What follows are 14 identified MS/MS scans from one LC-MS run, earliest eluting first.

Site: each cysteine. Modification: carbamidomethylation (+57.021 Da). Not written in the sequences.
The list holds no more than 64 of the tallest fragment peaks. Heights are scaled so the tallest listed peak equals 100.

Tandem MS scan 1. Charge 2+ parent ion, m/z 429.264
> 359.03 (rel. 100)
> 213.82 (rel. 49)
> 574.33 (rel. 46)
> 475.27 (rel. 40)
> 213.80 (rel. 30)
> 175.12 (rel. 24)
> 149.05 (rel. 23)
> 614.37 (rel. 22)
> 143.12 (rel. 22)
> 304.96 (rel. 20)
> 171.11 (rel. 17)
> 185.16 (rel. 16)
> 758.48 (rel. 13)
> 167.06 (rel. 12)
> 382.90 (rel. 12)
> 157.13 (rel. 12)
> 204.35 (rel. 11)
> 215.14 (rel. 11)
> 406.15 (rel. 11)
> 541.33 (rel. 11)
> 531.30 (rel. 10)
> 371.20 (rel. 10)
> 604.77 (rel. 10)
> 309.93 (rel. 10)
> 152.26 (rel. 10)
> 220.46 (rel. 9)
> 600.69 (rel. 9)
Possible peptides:
- VAIVTGAAR, probability 0.99
Interpreted peaks:
m/z 143.12: a2
m/z 171.11: b2
m/z 175.12: y1
m/z 475.27: y5
m/z 541.33: b6
m/z 574.33: y6

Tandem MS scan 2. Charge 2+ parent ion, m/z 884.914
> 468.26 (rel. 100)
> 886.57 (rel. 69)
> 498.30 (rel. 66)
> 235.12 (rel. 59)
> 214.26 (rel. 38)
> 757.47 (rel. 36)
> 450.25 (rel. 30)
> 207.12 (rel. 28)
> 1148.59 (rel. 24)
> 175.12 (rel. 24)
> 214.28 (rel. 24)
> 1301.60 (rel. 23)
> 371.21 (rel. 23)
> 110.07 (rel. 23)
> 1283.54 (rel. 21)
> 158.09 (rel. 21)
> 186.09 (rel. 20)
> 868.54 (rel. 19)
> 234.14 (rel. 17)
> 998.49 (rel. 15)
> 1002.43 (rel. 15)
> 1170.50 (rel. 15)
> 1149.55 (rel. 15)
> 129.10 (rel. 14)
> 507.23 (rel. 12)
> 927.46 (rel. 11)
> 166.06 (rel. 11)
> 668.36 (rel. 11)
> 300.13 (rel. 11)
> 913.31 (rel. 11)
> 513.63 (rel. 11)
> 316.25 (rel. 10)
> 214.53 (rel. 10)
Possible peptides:
- NANSAYHDEVSLPHSK, probability 0.90
Interpreted peaks:
m/z 110.07: H immonium
m/z 129.10: y1-H2O
m/z 158.09: a2
m/z 186.09: b2
m/z 234.14: y2
m/z 300.13: b3
m/z 371.21: y3
m/z 450.25: y4-H2O
m/z 468.26: y4
m/z 668.36: y6
m/z 1148.59: y10
m/z 1283.54: b12-H2O

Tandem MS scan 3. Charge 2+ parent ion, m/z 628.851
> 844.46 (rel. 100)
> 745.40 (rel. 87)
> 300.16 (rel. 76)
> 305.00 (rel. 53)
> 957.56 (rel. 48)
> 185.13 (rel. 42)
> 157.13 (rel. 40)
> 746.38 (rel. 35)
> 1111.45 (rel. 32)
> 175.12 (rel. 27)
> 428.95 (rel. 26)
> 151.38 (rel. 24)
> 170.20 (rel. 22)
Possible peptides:
- ADILVNNAGITR, probability 0.90
Interpreted peaks:
m/z 175.12: y1
m/z 300.16: b3
m/z 745.40: y7
m/z 957.56: y9

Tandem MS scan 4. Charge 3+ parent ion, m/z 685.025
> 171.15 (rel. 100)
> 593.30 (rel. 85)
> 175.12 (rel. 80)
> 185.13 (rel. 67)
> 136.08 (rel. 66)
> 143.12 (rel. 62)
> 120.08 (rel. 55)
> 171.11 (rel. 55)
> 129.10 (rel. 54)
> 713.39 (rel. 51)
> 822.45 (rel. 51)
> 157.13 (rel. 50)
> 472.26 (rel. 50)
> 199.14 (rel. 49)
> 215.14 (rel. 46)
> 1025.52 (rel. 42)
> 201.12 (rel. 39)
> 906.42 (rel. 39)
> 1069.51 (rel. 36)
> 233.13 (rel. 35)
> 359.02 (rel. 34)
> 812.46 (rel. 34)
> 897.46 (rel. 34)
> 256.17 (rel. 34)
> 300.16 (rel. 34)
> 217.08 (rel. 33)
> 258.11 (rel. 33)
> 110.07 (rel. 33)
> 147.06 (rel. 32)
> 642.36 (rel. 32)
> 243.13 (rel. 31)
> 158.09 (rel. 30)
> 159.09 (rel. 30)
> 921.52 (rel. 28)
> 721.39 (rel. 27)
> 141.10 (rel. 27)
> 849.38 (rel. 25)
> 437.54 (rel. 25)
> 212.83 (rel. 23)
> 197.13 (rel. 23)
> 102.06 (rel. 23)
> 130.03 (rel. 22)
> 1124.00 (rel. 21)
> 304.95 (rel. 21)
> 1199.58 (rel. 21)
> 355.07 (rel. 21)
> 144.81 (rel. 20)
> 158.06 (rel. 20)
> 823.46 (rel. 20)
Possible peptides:
- VVGLELGADDYVTKPYSAR, probability 0.90
Interpreted peaks:
m/z 102.06: E immonium
m/z 136.08: Y immonium
m/z 158.09: y1-NH3
m/z 171.15: a2
m/z 175.12: y1
m/z 199.14: b2
m/z 256.17: b3
m/z 593.30: y5
m/z 721.39: y6
m/z 822.45: y7
m/z 921.52: y8
m/z 1199.58: y10

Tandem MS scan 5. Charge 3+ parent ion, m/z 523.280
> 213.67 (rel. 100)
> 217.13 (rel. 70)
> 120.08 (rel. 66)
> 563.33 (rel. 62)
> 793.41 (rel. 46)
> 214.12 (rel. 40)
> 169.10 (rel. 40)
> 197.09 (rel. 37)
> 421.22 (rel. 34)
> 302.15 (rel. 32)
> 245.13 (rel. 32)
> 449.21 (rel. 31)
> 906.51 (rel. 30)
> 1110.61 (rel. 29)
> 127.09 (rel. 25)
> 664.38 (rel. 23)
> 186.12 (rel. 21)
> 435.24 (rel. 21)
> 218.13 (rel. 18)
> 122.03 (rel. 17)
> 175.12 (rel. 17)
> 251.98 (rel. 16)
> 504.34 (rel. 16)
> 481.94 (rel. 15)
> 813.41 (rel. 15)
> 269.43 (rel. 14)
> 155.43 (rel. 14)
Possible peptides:
- VNPFGFIETPYRK, probability 0.99
Interpreted peaks:
m/z 120.08: F immonium
m/z 186.12: a2
m/z 197.09: b2-NH3
m/z 214.12: b2
m/z 217.13: internal PF-CO
m/z 245.13: internal PF
m/z 302.15: internal PFG
m/z 563.33: y4
m/z 664.38: y5
m/z 793.41: y6
m/z 906.51: y7
m/z 1110.61: y9

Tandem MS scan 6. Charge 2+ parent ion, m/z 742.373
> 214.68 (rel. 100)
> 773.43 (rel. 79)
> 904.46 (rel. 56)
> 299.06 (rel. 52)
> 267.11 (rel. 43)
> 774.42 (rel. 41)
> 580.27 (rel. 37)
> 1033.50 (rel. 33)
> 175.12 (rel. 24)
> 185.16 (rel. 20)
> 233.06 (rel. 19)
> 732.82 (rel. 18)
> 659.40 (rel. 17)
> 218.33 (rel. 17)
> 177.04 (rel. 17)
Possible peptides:
- IAEHEMPGLMSLR, probability 0.90
Interpreted peaks:
m/z 175.12: y1
m/z 580.27: b5
m/z 773.43: y7
m/z 904.46: y8
m/z 1033.50: y9

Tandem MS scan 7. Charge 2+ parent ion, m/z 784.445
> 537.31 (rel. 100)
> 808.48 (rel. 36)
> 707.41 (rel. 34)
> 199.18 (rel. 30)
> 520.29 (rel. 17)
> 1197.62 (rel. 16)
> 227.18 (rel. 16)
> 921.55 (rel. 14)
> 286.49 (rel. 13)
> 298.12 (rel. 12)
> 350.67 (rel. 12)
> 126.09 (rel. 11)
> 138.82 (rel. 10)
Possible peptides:
- LLGSFELTGIPPAPR, probability 0.90
Interpreted peaks:
m/z 199.18: a2
m/z 227.18: b2
m/z 520.29: y5-NH3
m/z 537.31: y5
m/z 707.41: y7
m/z 808.48: y8
m/z 921.55: y9

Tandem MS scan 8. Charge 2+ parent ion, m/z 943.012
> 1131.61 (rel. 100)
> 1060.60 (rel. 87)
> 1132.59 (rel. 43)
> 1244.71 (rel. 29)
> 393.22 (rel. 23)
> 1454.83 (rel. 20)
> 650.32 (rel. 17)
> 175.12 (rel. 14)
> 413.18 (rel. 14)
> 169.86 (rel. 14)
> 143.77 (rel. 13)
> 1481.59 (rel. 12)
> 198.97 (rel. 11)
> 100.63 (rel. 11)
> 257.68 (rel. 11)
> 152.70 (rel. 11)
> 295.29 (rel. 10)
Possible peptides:
- AGSTGGPLIAPSILAADFAR, probability 0.90
Interpreted peaks:
m/z 175.12: y1
m/z 393.22: y3
m/z 413.18: b6-H2O
m/z 650.32: y6
m/z 1060.60: y10
m/z 1131.61: y11
m/z 1244.71: y12
m/z 1454.83: y14

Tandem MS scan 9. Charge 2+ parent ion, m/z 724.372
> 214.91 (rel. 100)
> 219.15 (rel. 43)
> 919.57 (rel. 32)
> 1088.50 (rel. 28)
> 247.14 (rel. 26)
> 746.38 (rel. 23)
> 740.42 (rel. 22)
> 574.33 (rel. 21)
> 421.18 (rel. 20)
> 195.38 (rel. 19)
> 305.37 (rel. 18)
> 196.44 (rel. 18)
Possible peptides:
- FVLGGPMGDAGLTGR, probability 0.90
Interpreted peaks:
m/z 219.15: a2
m/z 247.14: b2
m/z 574.33: y6
m/z 746.38: y8
m/z 1088.50: y12

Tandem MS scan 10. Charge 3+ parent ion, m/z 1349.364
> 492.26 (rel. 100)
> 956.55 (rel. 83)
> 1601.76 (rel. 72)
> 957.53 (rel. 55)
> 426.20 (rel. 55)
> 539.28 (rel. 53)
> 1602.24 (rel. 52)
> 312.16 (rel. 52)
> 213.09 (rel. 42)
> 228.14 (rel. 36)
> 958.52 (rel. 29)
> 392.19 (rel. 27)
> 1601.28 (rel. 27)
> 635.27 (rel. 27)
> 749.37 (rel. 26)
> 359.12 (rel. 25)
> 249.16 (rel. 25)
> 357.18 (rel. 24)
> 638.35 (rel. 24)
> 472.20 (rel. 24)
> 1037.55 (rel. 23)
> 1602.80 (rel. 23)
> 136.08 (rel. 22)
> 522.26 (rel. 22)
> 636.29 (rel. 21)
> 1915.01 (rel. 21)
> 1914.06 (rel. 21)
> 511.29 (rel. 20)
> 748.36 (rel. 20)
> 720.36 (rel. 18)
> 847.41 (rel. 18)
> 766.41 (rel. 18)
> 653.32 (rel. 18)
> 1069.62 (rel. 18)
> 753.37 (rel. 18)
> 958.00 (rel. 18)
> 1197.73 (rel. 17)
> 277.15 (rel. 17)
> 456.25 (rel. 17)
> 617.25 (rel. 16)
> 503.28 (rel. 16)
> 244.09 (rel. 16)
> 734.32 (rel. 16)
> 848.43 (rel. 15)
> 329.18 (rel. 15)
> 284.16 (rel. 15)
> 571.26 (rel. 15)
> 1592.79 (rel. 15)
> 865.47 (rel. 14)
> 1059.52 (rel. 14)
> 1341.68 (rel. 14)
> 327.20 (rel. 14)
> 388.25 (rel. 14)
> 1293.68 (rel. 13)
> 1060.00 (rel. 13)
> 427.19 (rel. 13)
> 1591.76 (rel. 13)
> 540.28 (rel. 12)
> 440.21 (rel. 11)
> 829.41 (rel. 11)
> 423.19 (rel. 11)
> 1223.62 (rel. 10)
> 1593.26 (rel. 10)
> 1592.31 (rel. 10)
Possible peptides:
- LNPDVNLVDTLNGGEYTVFAPTNAAFDKLPAATIDQLK, probability 0.90
Interpreted peaks:
m/z 136.08: Y immonium
m/z 228.14: b2
m/z 244.09: internal GGE
m/z 312.16: internal PDV
m/z 327.20: internal VNL
m/z 329.18: internal TLN
m/z 357.18: internal IDQ
m/z 388.25: y3
m/z 423.19: b4-NH3
m/z 426.20: internal NPDV
m/z 440.21: b4
m/z 503.28: y4
m/z 511.29: a5
m/z 522.26: b5-NH3
m/z 539.28: b5
m/z 636.29: b6-NH3
m/z 638.35: internal PDVNLV
m/z 653.32: b6
m/z 749.37: b7-NH3
m/z 766.41: b7
m/z 865.47: b8
m/z 956.55: y9
m/z 957.53: y18²⁺
m/z 1069.62: y10
m/z 1197.73: y11
m/z 1914.06: y18

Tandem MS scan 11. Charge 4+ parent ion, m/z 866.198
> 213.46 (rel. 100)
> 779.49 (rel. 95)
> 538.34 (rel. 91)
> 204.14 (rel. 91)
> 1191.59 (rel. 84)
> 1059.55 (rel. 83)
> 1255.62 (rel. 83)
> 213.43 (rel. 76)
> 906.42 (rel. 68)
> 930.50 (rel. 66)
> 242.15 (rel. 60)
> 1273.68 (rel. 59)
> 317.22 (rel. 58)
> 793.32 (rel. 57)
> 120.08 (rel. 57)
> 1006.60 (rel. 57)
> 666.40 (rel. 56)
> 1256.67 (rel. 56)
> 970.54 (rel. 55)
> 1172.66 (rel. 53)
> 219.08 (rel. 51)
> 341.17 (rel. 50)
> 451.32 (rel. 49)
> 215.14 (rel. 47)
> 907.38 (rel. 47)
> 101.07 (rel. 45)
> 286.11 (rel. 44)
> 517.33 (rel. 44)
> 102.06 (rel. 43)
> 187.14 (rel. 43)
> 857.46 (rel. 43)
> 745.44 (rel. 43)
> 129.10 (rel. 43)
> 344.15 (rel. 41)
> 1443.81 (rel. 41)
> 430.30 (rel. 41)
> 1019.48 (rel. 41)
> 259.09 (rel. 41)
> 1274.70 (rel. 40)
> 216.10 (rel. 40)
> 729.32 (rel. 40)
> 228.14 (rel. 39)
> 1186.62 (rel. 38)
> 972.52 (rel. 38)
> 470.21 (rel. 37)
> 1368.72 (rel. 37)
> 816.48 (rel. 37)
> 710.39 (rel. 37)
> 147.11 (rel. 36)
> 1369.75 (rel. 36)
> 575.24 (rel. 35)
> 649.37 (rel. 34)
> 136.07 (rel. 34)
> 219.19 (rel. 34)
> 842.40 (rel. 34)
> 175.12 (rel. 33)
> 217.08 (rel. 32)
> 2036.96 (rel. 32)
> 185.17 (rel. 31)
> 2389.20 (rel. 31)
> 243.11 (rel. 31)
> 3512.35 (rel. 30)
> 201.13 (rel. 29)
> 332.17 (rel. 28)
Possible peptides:
- AM[+15.9949]LQDM[+15.9949]AILTGGQVISEEVGLTLENADLSLLGK, probability 0.99
Interpreted peaks:
m/z 101.07: Q immonium
m/z 102.06: E immonium
m/z 129.10: y1-H2O
m/z 147.11: y1
m/z 204.14: y2
m/z 216.10: internal TGG
m/z 219.08: b2
m/z 243.11: internal GGQ
m/z 317.22: y3
m/z 332.17: b3
m/z 344.15: internal TGGQ
m/z 430.30: y4
m/z 517.33: y5
m/z 575.24: b5
m/z 729.32: b7-CH4SO
m/z 745.44: y7
m/z 793.32: b7
m/z 816.48: y8
m/z 842.40: b8-CH4SO
m/z 906.42: b8
m/z 1019.48: b9
m/z 1059.55: y10
m/z 1172.66: y11
m/z 1256.67: y12-NH3
m/z 1273.68: y12
m/z 1369.75: y13-NH3
m/z 1443.81: y14

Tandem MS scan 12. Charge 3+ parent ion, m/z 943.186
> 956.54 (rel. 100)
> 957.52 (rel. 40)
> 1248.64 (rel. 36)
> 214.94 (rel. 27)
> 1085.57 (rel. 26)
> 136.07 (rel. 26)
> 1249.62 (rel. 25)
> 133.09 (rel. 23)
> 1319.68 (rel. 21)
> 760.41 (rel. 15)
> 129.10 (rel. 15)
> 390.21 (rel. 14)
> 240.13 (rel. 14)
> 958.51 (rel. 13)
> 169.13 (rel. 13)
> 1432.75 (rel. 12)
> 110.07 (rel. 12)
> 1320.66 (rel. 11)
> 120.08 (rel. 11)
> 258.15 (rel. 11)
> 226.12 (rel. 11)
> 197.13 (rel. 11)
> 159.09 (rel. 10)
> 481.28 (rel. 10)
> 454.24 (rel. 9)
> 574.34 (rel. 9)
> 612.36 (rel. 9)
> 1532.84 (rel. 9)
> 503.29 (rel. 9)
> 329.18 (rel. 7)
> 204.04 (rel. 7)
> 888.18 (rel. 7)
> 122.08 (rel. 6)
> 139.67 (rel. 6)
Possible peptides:
- GSLAGLLAEQIGSVVIAYEPVWAIGTGR, probability 0.90
Interpreted peaks:
m/z 136.07: Y immonium
m/z 159.09: W immonium
m/z 169.13: internal PV-CO
m/z 197.13: internal PV
m/z 240.13: b3-H2O
m/z 258.15: b3
m/z 329.18: b4
m/z 390.21: y4
m/z 454.24: internal PVWA
m/z 481.28: b6-H2O
m/z 503.29: y5
m/z 574.34: y6
m/z 612.36: b7
m/z 760.41: y7
m/z 956.54: y9
m/z 1085.57: y10
m/z 1248.64: y11
m/z 1319.68: y12
m/z 1432.75: y13

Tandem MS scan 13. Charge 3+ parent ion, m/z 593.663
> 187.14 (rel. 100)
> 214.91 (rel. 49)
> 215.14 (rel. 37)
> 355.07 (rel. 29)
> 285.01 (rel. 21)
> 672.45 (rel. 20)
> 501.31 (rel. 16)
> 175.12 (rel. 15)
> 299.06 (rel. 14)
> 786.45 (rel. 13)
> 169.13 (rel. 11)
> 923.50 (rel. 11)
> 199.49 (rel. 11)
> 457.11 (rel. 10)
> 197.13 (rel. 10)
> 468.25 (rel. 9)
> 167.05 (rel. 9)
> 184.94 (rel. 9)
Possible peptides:
- TLTLEVAQHLGDNLVR, probability 0.90
Interpreted peaks:
m/z 175.12: y1
m/z 187.14: a2
m/z 197.13: b2-H2O
m/z 215.14: b2
m/z 501.31: y4
m/z 786.45: y7
m/z 923.50: y8

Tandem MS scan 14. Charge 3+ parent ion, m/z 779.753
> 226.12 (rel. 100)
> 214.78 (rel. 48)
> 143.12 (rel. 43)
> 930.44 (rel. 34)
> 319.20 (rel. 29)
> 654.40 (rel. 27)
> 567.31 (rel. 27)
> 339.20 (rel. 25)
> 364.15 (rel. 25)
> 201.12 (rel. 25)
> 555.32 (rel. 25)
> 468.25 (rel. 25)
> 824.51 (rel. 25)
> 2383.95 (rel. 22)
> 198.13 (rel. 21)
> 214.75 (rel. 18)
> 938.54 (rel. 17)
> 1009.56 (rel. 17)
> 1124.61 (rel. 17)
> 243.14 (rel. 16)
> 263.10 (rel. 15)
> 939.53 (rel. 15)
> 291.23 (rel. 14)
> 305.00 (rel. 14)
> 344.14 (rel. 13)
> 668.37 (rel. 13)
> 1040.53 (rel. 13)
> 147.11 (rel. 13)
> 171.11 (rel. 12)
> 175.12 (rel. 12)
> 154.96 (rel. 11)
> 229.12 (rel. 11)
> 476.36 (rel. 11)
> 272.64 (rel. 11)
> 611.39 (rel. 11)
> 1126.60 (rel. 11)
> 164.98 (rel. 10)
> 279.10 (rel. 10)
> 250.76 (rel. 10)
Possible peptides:
- GIPQIEVTFDIDANGIVHVTAK, probability 0.90
Interpreted peaks:
m/z 143.12: a2
m/z 147.11: y1
m/z 171.11: b2
m/z 201.12: y2-NH3
m/z 319.20: y3
m/z 339.20: internal IPQ
m/z 364.15: internal TFD
m/z 468.25: internal PQIE
m/z 555.32: y5
m/z 567.31: internal PQIEV
m/z 654.40: y6
m/z 668.37: internal PQIEVT
m/z 824.51: y8
m/z 938.54: y9
m/z 1009.56: y10
m/z 1124.61: y11

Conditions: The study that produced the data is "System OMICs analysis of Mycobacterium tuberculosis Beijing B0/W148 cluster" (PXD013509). Derived from Mycobacterium tuberculosis. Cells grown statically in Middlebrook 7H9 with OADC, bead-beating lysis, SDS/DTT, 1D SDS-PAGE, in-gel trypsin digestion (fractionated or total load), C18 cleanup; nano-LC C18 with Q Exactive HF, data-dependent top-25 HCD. Sample details: material: cells; medium: Middlebrook 7H9 with OADC; extract: whole-cell lysate, in-gel trypsin digest. Digestion was done with trypsin.